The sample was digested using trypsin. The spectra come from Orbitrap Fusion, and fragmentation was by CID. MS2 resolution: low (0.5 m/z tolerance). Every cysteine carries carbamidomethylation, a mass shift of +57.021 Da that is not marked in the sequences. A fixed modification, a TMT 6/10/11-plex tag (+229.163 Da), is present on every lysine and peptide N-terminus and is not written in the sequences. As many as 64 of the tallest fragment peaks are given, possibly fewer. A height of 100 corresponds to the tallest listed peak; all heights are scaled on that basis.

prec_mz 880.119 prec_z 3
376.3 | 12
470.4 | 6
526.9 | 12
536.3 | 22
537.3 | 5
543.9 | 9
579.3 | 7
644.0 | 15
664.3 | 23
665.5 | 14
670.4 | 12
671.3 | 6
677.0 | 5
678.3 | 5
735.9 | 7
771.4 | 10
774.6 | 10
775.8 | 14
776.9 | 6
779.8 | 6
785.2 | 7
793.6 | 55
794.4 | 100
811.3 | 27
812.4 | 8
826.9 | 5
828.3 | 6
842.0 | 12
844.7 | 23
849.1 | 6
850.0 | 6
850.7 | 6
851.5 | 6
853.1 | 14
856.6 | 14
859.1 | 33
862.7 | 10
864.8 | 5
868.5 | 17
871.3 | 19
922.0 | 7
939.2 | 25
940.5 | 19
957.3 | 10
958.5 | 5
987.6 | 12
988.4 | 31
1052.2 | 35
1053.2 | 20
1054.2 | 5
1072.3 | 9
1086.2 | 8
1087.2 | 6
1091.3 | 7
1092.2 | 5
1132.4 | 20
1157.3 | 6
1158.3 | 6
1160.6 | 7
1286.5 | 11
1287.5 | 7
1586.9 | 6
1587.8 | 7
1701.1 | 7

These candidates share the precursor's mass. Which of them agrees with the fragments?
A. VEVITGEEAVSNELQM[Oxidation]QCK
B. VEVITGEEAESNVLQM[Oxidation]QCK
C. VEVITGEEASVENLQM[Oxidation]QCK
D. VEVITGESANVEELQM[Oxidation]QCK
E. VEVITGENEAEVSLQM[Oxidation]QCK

B, i.e. VEVITGEEAESNVLQM[Oxidation]QCK. The b and y ion matches total 17 for A, 19 for B, 17 for C, 14 for D and 14 for E.

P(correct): 0.99
Labelled peaks: y1 (376.3) | y2 (536.3) | y3 (664.3) | y4 (811.3) | y5 (939.2) | y6++ (526.9) | y9++ (677.0) | y17++ (1091.3) | b4 (670.4) | b5 (771.4) | b6 (828.3) | b7 (957.3) | b8++ (543.9) | b9++ (579.3) | b10 (1286.5) | b10++ (644.0) | b13 (1586.9) | b13++ (794.4) | b14++ (850.7) | b16++ (988.4) | b18++ (1132.4) | b11-H2O++ (678.3) | b17++ or y6 (1052.2) | y2 iso1 (537.3) | b4 iso1 (671.3) | y4 iso1 (812.4) | b10 iso1 (1287.5)